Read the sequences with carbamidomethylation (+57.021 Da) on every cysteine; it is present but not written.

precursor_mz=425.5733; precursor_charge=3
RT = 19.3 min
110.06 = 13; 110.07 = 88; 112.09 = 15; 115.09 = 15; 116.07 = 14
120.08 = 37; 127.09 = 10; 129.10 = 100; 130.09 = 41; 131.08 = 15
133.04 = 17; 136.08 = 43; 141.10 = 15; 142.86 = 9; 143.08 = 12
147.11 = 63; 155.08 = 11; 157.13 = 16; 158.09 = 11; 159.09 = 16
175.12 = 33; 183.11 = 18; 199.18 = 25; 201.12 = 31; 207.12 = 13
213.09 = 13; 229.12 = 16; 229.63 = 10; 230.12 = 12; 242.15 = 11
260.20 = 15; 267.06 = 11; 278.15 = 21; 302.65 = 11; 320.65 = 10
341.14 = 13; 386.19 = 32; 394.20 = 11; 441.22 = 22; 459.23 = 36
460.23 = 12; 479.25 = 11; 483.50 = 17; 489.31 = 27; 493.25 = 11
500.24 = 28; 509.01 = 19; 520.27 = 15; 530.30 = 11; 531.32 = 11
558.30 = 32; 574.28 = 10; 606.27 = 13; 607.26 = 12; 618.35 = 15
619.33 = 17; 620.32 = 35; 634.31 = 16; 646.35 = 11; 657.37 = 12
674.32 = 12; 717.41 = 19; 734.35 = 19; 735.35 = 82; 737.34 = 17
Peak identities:
m/z 147.11: y1
m/z 260.20: y2
m/z 489.31: y5
m/z 618.35: y6
m/z 717.41: y7
m/z 459.23: b4
m/z 230.12: b4^2+
m/z 558.30: b5
m/z 657.37: b6
m/z 129.10: y1-H2O
m/z 130.09: y1-NH3
m/z 201.12: y4-NH3^2+
m/z 441.22: b4-H2O
m/z 530.30: a5
m/z 112.09: Imm-R-NH3
Assignment: RSQSVVEAGTLK (near certain)
Theoretical neutral mass: 1273.6990 Da | Precursor mass error: -0.7 ppm | Share of listed intensity explained: 32% | Backbone bonds with an ion: 6 of 11 | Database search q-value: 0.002

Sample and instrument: The study's record names Homo sapiens and Mus musculus. Recorded for this sample: strain: C57BL/6; material: cerebellum; genotype: wild type; extract: whole tissue lysate (8 M urea); method: Orbitrap Exploris 480. Digest: trypsin. Acquired with HCD fragmentation.